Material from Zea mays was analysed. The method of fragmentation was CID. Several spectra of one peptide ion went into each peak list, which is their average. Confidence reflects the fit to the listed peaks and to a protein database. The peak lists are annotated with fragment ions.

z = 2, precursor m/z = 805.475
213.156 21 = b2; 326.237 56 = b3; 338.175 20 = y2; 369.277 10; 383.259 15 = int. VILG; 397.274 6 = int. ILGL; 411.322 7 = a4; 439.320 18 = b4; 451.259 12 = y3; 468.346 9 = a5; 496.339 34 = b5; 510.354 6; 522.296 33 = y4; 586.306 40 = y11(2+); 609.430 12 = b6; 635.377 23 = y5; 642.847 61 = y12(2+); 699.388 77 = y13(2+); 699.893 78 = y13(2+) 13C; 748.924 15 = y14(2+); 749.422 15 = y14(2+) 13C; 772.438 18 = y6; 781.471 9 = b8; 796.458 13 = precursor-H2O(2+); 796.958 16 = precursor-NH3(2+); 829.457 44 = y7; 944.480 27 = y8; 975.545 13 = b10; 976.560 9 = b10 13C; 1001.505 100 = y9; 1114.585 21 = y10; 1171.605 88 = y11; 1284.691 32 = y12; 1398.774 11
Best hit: LVILGLGDGHIAIYR [99%]
Formula: C75H124N20O19
Calculated mass: 1608.9352 Da
Matched intensity: 97%
Backbone bonds with an ion: 13 of 14
Order taken from the database: Y14-R15